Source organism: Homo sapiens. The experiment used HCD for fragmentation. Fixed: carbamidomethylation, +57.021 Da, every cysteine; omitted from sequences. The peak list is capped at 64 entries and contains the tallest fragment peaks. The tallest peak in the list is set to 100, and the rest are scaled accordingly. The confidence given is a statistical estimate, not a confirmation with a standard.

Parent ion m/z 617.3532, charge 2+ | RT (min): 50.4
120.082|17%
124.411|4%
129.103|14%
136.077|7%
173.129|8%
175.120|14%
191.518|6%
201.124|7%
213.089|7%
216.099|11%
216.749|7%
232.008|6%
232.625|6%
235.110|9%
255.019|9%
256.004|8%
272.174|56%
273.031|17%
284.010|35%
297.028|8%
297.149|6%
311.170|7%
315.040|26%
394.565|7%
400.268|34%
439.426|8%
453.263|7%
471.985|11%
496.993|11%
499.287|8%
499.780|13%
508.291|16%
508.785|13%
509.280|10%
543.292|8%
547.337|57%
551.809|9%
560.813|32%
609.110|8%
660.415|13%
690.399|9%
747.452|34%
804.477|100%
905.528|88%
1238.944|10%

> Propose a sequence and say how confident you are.
LSQTGSLFKPR, probability 0.99

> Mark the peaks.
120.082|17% [imm(F)]
124.411|4% [unknown]
129.103|14% [unknown]
136.077|7% [unknown]
173.129|8% [a2]
175.120|14% [y1]
191.518|6% [unknown]
201.124|7% [b2]
213.089|7% [unknown]
216.099|11% [internal-SQ]
216.749|7% [unknown]
232.008|6% [unknown]
232.625|6% [unknown]
235.110|9% [unknown]
255.019|9% [unknown]
256.004|8% [unknown]
272.174|56% [y2]
273.031|17% [unknown]
284.010|35% [unknown]
297.028|8% [unknown]
297.149|6% [unknown]
311.170|7% [b3-H2O]
315.040|26% [unknown]
394.565|7% [unknown]
400.268|34% [y3]
439.426|8% [unknown]
453.263|7% [y8 2+]
471.985|11% [unknown]
496.993|11% [unknown]
499.287|8% [unknown]
499.780|13% [unknown]
508.291|16% [y9-H2O 2+]
508.785|13% [y9-NH3 2+]
509.280|10% [unknown]
543.292|8% [unknown]
547.337|57% [y4]
551.809|9% [y10-H2O 2+]
560.813|32% [y10 2+]
609.110|8% [unknown]
660.415|13% [y5]
690.399|9% [unknown]
747.452|34% [y6]
804.477|100% [y7]
905.528|88% [y8]
1238.944|10% [unknown]

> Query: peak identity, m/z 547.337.
m/z 547.337 represents y4, namely the last 4 residues (FKPR), charge 1+.